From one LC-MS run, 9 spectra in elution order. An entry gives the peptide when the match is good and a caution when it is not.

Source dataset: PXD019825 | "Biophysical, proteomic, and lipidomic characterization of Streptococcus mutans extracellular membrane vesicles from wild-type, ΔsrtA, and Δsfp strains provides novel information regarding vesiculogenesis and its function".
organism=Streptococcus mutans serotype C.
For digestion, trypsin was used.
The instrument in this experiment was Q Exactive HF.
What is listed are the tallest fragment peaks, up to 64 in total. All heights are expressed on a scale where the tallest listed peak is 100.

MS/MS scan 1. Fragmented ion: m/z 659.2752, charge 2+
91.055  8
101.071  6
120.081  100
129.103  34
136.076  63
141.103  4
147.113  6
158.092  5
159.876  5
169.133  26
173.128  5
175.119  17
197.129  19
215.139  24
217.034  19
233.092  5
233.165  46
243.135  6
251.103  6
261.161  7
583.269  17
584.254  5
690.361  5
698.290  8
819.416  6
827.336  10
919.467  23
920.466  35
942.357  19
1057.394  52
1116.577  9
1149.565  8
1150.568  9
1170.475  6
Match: FLDDQ(+0.98)DMYNR
Probability: 0.90
Close rivals: FLDDQDMYN(+0.98)R 0.05
Theoretical neutral mass: 1316.5343 Da; Error: +1.2 ppm; Neutral mass: 1316.536 Da
Fragment ions under the best match:
m/z 120.081: F immonium
m/z 136.076: Y immonium
m/z 158.092: y1-NH3
m/z 175.119: y1
m/z 233.165: a2
m/z 261.161: b2
m/z 583.269: y4
m/z 698.290: y5
m/z 827.336: y6
m/z 942.357: y7
m/z 1057.394: y8
m/z 1170.475: y9

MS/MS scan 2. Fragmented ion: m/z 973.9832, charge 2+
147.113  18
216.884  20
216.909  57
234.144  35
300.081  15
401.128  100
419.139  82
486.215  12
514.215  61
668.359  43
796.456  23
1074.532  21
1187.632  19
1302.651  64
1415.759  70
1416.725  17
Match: DSDTIIDLYDK(+14.02)GTYVSK
Probability: 0.40
Neutral mass: 1945.952 Da
Fragment ions:
m/z 147.113: y1
m/z 234.144: y2
m/z 300.081: b3-H2O
m/z 401.128: b4-H2O
m/z 419.139: b4
m/z 514.215: b5-H2O
m/z 796.456: y7
m/z 1074.532: y9
m/z 1187.632: y10
m/z 1302.651: y11
m/z 1415.759: y12

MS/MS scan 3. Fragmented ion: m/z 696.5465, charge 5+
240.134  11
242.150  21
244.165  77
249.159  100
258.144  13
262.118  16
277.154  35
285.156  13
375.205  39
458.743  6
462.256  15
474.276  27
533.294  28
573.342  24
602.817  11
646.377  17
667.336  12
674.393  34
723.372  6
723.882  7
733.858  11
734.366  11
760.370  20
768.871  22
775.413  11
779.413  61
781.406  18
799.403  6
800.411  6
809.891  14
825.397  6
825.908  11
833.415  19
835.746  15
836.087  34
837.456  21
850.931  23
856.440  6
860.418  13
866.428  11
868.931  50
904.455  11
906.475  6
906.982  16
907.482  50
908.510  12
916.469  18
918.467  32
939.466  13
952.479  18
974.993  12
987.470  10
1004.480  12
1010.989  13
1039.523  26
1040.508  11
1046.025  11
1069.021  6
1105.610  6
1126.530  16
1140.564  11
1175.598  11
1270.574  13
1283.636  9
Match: TVQNSDTVKNHELAQAVIQMGSSSDYTVVMPK with an M+1 precursor
Probability: 0.98
Theoretical neutral mass: 3476.6916 Da; Neutral mass: 3477.696 Da (M+1 peak)
Fragment ions:
m/z 244.165: y2
m/z 375.205: y3
m/z 474.276: y4
m/z 573.342: y5
m/z 674.393: y6
m/z 733.858: b13 2+
m/z 734.366: b13 2+ 13C
m/z 760.370: b14-H2O 2+
m/z 833.415: b15 2+
m/z 835.746: y23 3+
m/z 836.087: y23 3+ 13C
m/z 837.456: y7
m/z 860.418: b16-NH3 2+
m/z 868.931: b16 2+
m/z 918.467: b17 2+
m/z 952.479: y8
m/z 974.993: b18 2+
m/z 1039.523: y9
m/z 1126.530: y10
m/z 1270.574: y12

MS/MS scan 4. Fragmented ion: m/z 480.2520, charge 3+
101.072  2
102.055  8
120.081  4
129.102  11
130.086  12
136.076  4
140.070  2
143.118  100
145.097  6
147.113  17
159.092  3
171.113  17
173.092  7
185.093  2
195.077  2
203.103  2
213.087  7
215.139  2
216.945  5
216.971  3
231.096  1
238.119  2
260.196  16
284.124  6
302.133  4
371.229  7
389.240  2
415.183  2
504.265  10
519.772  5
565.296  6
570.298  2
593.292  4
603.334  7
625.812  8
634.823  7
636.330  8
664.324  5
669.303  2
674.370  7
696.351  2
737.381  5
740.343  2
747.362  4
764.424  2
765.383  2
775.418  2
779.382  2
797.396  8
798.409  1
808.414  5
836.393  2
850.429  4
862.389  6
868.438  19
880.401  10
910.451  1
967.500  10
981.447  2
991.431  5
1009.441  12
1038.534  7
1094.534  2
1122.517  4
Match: no peptide assigned
Neutral mass: 1437.734 Da

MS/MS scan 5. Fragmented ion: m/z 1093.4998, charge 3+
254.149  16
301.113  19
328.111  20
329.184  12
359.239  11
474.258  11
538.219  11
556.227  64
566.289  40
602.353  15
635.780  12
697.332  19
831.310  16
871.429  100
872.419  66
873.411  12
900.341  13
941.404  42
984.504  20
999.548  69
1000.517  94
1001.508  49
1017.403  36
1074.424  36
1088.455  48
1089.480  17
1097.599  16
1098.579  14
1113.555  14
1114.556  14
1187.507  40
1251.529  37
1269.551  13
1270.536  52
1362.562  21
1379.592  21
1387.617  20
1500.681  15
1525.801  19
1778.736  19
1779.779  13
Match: HFNN(+0.98)GEMSVGLTVIDGQVQYFDEMGYQAK
Probability: 0.70
Close rivals: HFN(+0.98)NGEMSVGLTVIDGQVQYFDEMGYQAK 0.15
Neutral mass: 3277.478 Da
Fragment ions under the best match:
m/z 301.113: int. DGQ
m/z 329.184: y3-NH3
m/z 566.289: y5
m/z 635.780: b12-H2O 2+
m/z 697.332: y6
m/z 831.310: b7
m/z 900.341: b8-H2O
m/z 941.404: y8
m/z 1017.403: b9
m/z 1074.424: b10
m/z 1088.455: y9
m/z 1187.507: b11
m/z 1251.529: y10
m/z 1270.536: b12-H2O
m/z 1362.562: y11-NH3
m/z 1379.592: y11
m/z 1387.617: b13
m/z 1500.681: b14
m/z 1778.736: y15

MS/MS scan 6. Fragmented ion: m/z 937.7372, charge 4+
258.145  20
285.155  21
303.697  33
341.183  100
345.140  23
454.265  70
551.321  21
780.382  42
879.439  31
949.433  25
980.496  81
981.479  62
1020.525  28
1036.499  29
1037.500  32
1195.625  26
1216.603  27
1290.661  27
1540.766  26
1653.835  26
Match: SVATIYPTVVGQVLNDGATYKNNFTLTVNDAYGIK with an M+1 precursor
Probability: 0.55
Neutral mass: 3746.920 Da (M+1 peak)
Fragment ions:
m/z 258.145: b3
m/z 285.155: int. VGQ
m/z 341.183: b4-H2O
m/z 345.140: int. DGAT
m/z 454.265: b5-H2O
m/z 551.321: y5
m/z 780.382: y7
m/z 980.496: y9
m/z 1216.603: y22 2+

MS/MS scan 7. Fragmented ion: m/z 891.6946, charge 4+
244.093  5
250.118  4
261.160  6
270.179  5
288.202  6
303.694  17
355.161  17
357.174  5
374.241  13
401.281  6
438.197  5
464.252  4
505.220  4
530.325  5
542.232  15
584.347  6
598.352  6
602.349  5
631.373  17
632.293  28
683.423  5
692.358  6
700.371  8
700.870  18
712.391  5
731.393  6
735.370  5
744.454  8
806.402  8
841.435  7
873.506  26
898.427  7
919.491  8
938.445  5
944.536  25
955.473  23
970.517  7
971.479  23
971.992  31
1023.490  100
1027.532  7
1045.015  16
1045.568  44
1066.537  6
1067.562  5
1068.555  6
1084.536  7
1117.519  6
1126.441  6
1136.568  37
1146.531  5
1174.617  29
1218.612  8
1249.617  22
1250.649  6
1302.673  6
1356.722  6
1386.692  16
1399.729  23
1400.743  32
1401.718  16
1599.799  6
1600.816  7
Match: NLKELNENIENYFGDAVGGVHLLPFFPSTGDR with an M+1 precursor
Probability: 0.80
Close rivals: NLKELNENIEN(+0.98)YFGDAVGGVHLLPFFPSTGDR 0.10
Neutral mass: 3562.749 Da (M+1 peak)
Fragment ions under the best match:
m/z 357.174: int. ELN
m/z 598.352: b5
m/z 632.293: y6
m/z 712.391: b6
m/z 841.435: b7
m/z 938.445: b8-NH3
m/z 955.473: b8
m/z 971.479: y19 2+
m/z 1023.490: y9
m/z 1045.015: y20 2+
m/z 1068.555: b9
m/z 1136.568: y10
m/z 1386.692: y12
m/z 1599.799: y15
m/z 1600.816: y15 13C

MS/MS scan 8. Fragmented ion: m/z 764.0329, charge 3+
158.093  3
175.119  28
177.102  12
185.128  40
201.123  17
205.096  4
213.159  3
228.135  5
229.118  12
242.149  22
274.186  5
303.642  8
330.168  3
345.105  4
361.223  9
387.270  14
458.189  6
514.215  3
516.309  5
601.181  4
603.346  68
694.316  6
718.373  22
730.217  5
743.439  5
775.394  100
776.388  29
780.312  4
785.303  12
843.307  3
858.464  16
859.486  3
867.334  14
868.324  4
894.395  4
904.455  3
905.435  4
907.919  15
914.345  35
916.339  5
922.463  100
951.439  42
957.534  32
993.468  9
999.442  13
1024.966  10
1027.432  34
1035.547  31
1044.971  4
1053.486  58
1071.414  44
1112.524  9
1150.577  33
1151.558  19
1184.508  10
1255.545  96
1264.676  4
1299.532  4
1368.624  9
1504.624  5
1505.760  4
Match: ALGFSGDDEIIDIFGDSELVR with a sodium ion in place of a proton (+21.982 Da) (unlocalised)
Probability: 0.90
Neutral mass: 2289.077 Da
Fragment ions:
m/z 158.093: y1-NH3
m/z 175.119: y1
m/z 177.102: int. GF-CO
m/z 185.128: b2
m/z 201.123: int. ID-CO
m/z 205.096: int. GF
m/z 213.159: int. LV
m/z 229.118: int. ID
m/z 242.149: b3
m/z 274.186: y2
m/z 330.168: int. SEL
m/z 387.270: y3
m/z 516.309: y4
m/z 603.346: y5
m/z 718.373: y6
m/z 775.394: y7
m/z 785.303: b8
m/z 904.455: y8-H2O
m/z 905.435: y8-NH3
m/z 907.919: y16 2+
m/z 914.345: b9
m/z 922.463: y8
m/z 951.439: y17 2+
m/z 999.442: a10
m/z 1024.966: y18 2+
m/z 1027.432: b10
m/z 1035.547: y9
m/z 1044.971: y19-NH3 2+
m/z 1053.486: y19 2+
m/z 1150.577: y10
m/z 1255.545: b12
m/z 1368.624: b13

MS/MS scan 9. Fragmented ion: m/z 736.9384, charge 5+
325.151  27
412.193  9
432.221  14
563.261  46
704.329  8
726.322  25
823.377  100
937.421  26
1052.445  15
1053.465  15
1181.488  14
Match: EVNAESALKEVTDMFVTLFENMEDNPYMQER with an M+1 precursor
Probability: 0.55
Neutral mass: 3679.656 Da (M+1 peak)
Fragment ions:
m/z 325.151: b3-H2O
m/z 412.193: y6 2+
m/z 432.221: y3
m/z 563.261: y4
m/z 726.322: y5
m/z 823.377: y6
m/z 937.421: y7
m/z 1052.445: y8
m/z 1181.488: y9